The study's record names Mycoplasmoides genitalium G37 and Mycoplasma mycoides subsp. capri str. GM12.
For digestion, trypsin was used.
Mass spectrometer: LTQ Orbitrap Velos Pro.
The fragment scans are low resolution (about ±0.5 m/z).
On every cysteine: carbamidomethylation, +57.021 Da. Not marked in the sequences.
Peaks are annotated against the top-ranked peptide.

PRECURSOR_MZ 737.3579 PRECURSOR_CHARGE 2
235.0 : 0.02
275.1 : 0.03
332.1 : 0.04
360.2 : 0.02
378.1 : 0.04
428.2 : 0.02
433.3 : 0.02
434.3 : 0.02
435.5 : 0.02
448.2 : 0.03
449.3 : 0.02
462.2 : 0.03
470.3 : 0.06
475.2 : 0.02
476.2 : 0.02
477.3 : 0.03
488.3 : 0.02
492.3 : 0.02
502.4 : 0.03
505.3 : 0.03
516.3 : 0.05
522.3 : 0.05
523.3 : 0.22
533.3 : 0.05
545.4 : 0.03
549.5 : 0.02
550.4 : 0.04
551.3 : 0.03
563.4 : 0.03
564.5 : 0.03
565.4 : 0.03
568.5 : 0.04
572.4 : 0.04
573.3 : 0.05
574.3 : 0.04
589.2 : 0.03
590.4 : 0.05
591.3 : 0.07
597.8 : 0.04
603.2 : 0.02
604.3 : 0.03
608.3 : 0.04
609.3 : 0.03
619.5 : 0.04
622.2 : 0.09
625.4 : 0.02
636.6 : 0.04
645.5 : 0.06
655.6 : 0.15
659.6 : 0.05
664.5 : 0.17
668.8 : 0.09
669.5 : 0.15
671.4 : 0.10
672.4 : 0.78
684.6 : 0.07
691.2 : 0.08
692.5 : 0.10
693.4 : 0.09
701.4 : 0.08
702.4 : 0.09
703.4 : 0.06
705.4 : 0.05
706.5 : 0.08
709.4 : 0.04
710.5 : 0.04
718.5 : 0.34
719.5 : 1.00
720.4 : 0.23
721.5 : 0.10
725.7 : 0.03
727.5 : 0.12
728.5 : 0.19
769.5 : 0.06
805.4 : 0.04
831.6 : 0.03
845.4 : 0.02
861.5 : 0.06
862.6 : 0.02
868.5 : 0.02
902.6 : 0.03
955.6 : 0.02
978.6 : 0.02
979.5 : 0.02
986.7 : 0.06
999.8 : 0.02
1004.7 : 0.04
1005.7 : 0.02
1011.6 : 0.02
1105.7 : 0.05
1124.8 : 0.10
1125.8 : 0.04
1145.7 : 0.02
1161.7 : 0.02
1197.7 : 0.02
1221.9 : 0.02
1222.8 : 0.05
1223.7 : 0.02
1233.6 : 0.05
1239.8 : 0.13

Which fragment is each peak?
{"y4": 470.3, "a5": 549.5, "y5-NH3": 568.5, "y6-H2O or b12++": 664.5, "y12++": 668.8, "b6": 705.4, "parent-H2O++": 728.5, "y7": 769.5, "b9-H2O": 986.7, "b9": 1004.7, "b9 isotope": 1005.7, "y9": 1011.6, "y10": 1124.8, "y10 isotope": 1125.8, "y11": 1239.8}

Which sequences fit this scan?
- HPDLNKSPDAHDK (0.98)

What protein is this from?
Chaperone protein DnaJ (dnaJ, Q6MT07, Mycoplasma mycoides), residues 33 to 45.

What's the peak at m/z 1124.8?
m/z 1124.8 represents y10, namely the last 10 residues (LNKSPDAHDK), charge 1+.

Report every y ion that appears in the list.
y4, y7, y9, y10, y11 and y12.

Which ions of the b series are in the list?
b6 and b9.